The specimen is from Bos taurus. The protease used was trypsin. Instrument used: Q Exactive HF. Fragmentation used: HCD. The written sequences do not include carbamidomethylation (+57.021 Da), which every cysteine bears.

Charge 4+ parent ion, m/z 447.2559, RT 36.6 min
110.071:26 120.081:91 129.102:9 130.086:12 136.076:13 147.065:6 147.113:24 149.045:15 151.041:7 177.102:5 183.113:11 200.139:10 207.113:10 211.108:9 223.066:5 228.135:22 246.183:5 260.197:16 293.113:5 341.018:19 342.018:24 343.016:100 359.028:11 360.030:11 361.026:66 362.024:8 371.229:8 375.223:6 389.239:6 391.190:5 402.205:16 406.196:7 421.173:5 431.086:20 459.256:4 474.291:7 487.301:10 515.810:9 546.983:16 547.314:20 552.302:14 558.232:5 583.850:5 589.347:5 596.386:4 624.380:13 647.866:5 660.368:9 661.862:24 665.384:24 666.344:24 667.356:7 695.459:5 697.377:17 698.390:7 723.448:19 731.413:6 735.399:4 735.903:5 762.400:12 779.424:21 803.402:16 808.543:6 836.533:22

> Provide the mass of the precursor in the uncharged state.
In daltons, 1784.994, from (m/z − 1.00728) × 4.

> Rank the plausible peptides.
#1 FGLRPTVVLHGYEAVK - confident, 99%

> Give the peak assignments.
110.071 -> imm H, 120.081 -> imm F, 129.102 -> y1-H2O, 130.086 -> y1-NH3, 136.076 -> imm Y, 147.113 -> y1, 177.102 -> a2, 246.183 -> y2, 402.205 -> y7^2, 421.173 -> internal GYEA, 474.291 -> b4, 546.983 -> y15^3, 547.314 -> b15^3, 589.347 -> b11^2, 647.866 -> y12-H2O^2, 661.862 -> b12-H2O^2, 666.344 -> y6, 735.399 -> b13^2, 735.903 -> b13^2 13C, 762.400 -> b14-NH3^2, 803.402 -> y7

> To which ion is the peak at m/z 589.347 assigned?
The peak at m/z 589.347 is b11^2: the first 11 residues (FGLRPTVVLHG), charge 2+.

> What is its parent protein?
unspecific monooxygenase (CYP2C90, A0AAA9TR99), residues 69 to 84; number of other genes with the same peptide: 1.